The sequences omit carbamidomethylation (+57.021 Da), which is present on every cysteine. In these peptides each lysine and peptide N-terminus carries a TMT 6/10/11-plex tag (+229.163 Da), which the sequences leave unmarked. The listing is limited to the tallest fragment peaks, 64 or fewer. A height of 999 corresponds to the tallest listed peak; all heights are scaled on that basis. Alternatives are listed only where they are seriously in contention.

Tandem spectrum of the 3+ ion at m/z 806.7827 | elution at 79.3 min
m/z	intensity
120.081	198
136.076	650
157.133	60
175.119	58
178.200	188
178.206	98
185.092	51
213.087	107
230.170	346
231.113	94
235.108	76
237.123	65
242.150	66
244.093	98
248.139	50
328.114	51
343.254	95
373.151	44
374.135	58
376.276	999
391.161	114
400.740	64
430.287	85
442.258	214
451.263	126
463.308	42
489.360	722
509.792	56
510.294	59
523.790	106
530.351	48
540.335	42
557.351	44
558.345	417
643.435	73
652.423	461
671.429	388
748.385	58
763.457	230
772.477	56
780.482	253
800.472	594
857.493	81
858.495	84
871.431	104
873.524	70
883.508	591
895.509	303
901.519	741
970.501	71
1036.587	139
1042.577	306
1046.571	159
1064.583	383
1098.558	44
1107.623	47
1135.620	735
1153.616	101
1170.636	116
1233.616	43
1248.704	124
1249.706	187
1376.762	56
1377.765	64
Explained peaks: 376.28 [y1], 901.52 [b6], 1135.62 [b8], 489.36 [y2], 136.08 [Imm-Y], 800.47 [b5], 883.51 [b6-H2O], 652.42 [y3], 558.35 [b3], 671.43 [b4], 1064.58 [b7], 230.17 [intact tag], 1042.58 [y6], 895.51 [y5], 780.48 [y4], 763.46 [y4-NH3], 120.08 [Imm-F], 1249.71 [b9 isotope], 1046.57 [b7-H2O], 1036.59 [a7], 1248.70 [b9], 1170.64 [y7], 391.16 [internal-QFD], 1153.62 [y7-NH3], 244.09 [internal-DQ], 343.25 [b1], 430.29 [b2], 235.11 [internal-YA], 643.44 [a4], 873.52 [a6], 242.15 [internal-QL], 1377.77 [b10 isotope], 772.48 [a5], 1376.76 [b10], 530.35 [a3], 1107.62 [a8], 540.34 [b3-H2O]
Top hit: LSQLETYAIQFDQYIK
Posterior probability: 99%
Modifications: only the fixed ones | Explained intensity: 83% | Bond coverage: 15 of 15 | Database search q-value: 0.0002 | Protein: Apolipoprotein B-100 (Apob, E9Q414) | Residues: 2170-2185 | Order taken from the database: none

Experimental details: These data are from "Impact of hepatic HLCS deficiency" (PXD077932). The sample was sourced from Mus musculus. Sample conditions: run type: fraction series; material: liver; genotype: Hlcs floxed; time: 24 h fasted; tmt mix: eGFP-injected control and iCre-injected Hlcs liver knockout; fraction: 10. Proteins were digested with trypsin. The spectra come from Orbitrap Fusion Lumos, and fragmentation was by HCD.